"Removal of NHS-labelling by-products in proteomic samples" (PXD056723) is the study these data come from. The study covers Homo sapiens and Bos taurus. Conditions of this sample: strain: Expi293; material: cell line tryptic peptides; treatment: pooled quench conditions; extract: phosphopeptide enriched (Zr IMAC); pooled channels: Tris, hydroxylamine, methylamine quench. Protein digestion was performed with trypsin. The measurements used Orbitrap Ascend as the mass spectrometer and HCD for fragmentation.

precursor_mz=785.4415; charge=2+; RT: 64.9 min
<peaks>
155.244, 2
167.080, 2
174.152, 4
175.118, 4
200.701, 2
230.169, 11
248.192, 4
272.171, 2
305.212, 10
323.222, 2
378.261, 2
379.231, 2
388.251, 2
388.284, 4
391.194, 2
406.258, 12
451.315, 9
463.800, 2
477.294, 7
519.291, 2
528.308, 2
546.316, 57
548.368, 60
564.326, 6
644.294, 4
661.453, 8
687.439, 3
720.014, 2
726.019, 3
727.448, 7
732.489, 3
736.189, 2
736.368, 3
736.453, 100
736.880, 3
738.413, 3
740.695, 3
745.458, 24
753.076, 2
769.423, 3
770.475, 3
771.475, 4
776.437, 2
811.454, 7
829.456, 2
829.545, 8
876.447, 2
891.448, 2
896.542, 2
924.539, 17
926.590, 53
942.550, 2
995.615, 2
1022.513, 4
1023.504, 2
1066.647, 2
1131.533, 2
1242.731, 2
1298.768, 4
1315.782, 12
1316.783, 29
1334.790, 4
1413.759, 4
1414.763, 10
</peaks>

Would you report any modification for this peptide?
Yes. To report: a TMTpro tag on the N-terminus, phosphorylation on S3 and a TMTpro tag on K9.

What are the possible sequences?
[TMTpro]-TAS[Phospho]PPALPK[TMTpro] 99%

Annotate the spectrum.
305.212: intact tag, 378.261: a1, 379.231: int PPAL, 406.258: b1, 451.315: y1, 463.800: y6²⁺, 477.294: b2, 546.316: b3-H3PO4, 548.368: y2, 644.294: b3, 661.453: y3, 732.489: y4, 736.453: p-H3PO4²⁺, 776.437: p-H2O²⁺, 811.454: b6-H3PO4, 829.545: y5, 924.539: b7-H3PO4, 926.590: y6, 995.615: y7-H3PO4, 1022.513: b7, 1066.647: y8-H3PO4

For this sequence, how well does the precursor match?
The mass error is -8.9 ppm, as the calculated m/z is 785.4485.

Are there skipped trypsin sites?
No site was missed.